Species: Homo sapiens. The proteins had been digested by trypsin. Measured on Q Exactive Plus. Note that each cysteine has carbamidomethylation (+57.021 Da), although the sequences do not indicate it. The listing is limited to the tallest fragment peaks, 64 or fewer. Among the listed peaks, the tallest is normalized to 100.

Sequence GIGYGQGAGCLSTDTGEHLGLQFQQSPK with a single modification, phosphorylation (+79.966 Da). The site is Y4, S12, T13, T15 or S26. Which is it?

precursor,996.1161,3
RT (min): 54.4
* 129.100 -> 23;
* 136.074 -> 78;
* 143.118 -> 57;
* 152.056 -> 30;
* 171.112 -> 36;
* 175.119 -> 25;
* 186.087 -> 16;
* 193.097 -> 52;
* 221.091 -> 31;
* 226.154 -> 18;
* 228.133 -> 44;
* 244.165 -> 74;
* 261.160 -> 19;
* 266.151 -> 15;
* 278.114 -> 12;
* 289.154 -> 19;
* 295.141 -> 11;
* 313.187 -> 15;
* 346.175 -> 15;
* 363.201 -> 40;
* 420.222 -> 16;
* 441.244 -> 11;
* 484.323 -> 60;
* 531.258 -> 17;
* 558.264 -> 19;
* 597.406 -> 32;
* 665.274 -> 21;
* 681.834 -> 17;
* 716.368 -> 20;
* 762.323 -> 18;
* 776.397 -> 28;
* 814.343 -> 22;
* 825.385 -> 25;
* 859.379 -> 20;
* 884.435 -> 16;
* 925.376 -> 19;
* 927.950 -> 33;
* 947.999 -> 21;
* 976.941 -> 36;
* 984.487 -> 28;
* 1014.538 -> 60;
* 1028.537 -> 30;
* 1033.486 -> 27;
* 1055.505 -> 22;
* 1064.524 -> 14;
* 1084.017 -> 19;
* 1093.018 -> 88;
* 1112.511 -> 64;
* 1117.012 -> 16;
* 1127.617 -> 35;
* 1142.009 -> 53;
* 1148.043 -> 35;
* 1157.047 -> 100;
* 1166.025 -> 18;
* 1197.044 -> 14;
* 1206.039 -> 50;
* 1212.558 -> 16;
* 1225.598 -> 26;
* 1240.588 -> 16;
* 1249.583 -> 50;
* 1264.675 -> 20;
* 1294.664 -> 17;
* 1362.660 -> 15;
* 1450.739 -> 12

The peptide is GIGYGQGAGCLSTDTGEHLGLQFQQS(ph)PK; the site is S26. The signal assigned to y8 at 1055.505, y9 at 1112.511 and y10 at 1225.598 is compatible with S26 and not with T15. Judged by y14++ at 825.385, y9 at 1112.511 and y10 at 1225.598, the fit is to S26 and not to T13. S26, not S12, is consistent with y14++ at 825.385, y9 at 1112.511 and y10 at 1225.598.

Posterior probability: 99%
Fragment ions: 244.17: y2, 814.34: y6, 1055.51: y8, 1112.51: y9, 1225.60: y10, 1362.66: y11, 681.83: y11++, 825.39: y14++, 976.94: y17++, 1033.49: y18++, 1142.01: y20++, 1206.04: y22++, 171.11: b2, 228.13: b3, 226.15: y2-H2O, 313.19: y3-H3PO4, 441.24: y4-H3PO4, 716.37: y6-H3PO4, 925.38: y7-NH3, 1014.54: y9-H3PO4, 1127.62: y10-H3PO4, 1264.68: y11-H3PO4, 1450.74: y13-H3PO4, 776.40: y14-H3PO4++, 884.44: y16-H3PO4++, 927.95: y17-H3PO4++, 984.49: y18-H3PO4++, 1064.52: y19-H3PO4++, 1093.02: y20-H3PO4++, 1157.05: y22-H3PO4++, 1197.04: y22-H2O++, 1249.58: y24-H3PO4++, 558.26: b6-H2O, 143.12: a2, 186.09: int(GQ), 193.10: int(GY-CO), 221.09: int(GY), 278.11: int(GYG), 136.07: imm(Y)